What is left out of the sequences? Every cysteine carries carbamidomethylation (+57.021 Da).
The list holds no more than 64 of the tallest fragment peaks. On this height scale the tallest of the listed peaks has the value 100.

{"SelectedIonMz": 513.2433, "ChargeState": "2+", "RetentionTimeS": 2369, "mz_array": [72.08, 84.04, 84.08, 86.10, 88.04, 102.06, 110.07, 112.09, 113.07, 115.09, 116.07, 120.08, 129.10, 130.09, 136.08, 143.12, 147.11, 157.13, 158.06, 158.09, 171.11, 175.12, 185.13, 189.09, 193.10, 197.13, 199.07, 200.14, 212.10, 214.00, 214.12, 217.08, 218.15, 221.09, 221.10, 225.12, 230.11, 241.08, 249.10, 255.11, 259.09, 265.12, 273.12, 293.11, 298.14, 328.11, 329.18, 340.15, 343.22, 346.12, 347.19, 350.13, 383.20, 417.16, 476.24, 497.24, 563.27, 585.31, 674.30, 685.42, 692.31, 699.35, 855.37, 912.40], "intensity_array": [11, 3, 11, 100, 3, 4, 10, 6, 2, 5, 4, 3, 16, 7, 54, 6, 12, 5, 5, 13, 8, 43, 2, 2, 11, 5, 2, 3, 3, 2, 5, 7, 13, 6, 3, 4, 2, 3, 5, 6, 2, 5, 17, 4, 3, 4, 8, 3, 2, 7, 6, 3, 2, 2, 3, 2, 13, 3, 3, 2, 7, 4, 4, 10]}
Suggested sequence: IGYESEEAK
Estimated confidence: 0.99
Other possibilities: nothing close
PTMs: none
Monoisotopic mass: 1024.4713 Da
Precursor mass error: +0.7 ppm
Measured neutral mass: 1024.472 Da
Order taken from the database: none
Fragment matches: 84.04 is immonium E-H2O | 84.08 is immonium K-NH3 | 86.10 is immonium L/I | 102.06 is immonium E | 129.10 is y1-H2O | 130.09 is y1-NH3 | 136.08 is immonium Y | 143.12 is a2 | 147.11 is y1 | 171.11 is b2 | 189.09 is int. ES-CO | 193.10 is int. GY-CO | 199.07 is int. ES-H2O | 200.14 is y2-H2O | 217.08 is int. ES | 218.15 is y2 | 221.09 is int. GY | 241.08 is int. EE-H2O | 259.09 is int. EE | 265.12 is int. YE-CO | 293.11 is int. YE | 328.11 is int. ESE-H2O | 329.18 is y3-H2O | 346.12 is int. ESE | 347.19 is y3 | 350.13 is int. GYE | 417.16 is int. SEEA | 476.24 is y4 | 563.27 is y5 | 674.30 is y6-H2O | 692.31 is y6 | 855.37 is y7 | 912.40 is y8

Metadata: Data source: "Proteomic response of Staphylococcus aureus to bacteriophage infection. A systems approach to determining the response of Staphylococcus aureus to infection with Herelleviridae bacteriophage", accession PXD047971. Sample species: Staphylococcus aureus. The sample: strain: SA191REV (sequence type 239); material: cells; medium: LB. Protease for the digest: trypsin. Mass spectrometer used: Q Exactive HF.